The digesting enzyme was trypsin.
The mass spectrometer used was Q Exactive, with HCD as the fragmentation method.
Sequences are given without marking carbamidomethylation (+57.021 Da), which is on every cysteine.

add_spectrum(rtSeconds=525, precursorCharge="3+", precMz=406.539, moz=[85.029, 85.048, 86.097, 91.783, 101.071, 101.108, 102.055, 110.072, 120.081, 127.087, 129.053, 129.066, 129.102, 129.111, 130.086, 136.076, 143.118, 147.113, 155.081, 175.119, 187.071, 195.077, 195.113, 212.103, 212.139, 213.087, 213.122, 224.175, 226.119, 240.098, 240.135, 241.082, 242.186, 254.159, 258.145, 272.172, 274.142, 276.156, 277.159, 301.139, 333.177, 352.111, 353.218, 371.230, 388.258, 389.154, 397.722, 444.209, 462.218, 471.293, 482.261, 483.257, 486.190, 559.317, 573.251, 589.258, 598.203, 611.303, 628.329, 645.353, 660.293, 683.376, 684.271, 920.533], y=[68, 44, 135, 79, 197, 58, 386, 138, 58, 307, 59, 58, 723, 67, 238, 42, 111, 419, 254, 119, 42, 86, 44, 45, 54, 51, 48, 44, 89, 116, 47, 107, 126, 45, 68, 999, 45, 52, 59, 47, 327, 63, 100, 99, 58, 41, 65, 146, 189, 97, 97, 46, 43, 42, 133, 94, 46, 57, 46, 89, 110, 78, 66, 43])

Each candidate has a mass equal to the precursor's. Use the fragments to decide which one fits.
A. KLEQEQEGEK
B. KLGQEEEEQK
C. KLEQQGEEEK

Best fit: A
b and y ions matched to peaks: 7 for A, 2 for B and 4 for C.

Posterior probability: 99%
Fragment assignments: imm. L/I 86.097, imm. Q 101.071, a1+ 101.108, imm. E 102.055, y1-H2O+ 129.102, y1-NH3+ 130.086, y1+ 147.113, b2-H2O+ 224.175, b2+ 242.186, y2-H2O+ 258.145, y2+ 276.156, y3+ 333.177, b3-H2O+ 353.218, b3+ 371.230, y4-H2O+ 444.209, y4+ 462.218, b4-NH3+ 482.261, y5-NH3+ 573.251, b5-NH3+ 611.303, b5+ 628.329